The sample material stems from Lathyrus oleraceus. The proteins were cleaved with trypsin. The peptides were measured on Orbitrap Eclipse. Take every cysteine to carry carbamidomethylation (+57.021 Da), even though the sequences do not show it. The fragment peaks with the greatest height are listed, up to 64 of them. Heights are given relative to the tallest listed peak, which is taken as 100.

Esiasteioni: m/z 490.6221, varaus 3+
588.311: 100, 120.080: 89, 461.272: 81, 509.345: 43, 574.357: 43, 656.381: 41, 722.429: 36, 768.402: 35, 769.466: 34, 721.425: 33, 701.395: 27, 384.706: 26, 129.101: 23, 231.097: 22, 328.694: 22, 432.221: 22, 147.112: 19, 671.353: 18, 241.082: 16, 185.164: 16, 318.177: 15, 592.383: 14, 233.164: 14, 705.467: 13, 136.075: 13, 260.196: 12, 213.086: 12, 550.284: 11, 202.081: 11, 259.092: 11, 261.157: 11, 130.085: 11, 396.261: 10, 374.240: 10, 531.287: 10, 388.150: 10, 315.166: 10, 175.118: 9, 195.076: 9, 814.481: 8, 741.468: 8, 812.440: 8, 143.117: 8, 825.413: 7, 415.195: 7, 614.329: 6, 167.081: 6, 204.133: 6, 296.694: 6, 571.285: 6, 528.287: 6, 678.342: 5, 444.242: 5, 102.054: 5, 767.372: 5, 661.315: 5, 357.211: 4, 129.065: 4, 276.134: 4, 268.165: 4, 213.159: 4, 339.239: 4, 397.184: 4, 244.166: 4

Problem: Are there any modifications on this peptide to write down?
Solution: Modified: yes (oxidation on M6).

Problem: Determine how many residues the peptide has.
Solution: 15 residues in total.

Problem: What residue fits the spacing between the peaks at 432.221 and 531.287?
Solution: A residue mass of 99.068, that of valine (V), matches the observed gap of 99.066.

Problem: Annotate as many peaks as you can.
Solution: y1 +K (147.11), y2 +G (204.13), y3 +G (261.16), y4 +G (318.18), y5 +N (432.22), y6 +V (531.29), y7 +G (588.31), y8 +I (701.40), y9 +I (814.48), b4 (396.26), b5 +I (509.35), b6 +M(ox) (656.38), b6 2+ (328.69), b7 +I (769.47), y1-H2O (129.10), y1-NH3 (130.09), y5-NH3 (415.20), y7-NH3 (571.29), b6-CH4SO (592.38), b7-CH4SO (705.47), a7 (741.47), int PAV (268.17), int PAVIM(ox) (528.29)

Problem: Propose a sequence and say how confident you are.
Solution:
1) KPAVIM(ox)IIGVNGGGK: 99%
Probable second peptide in the scan: EEFLSNLK [z=2] - b2 (259.09), y2 (260.20), y3 (374.24), y4 (461.27), y5 (574.36), y6 (721.43)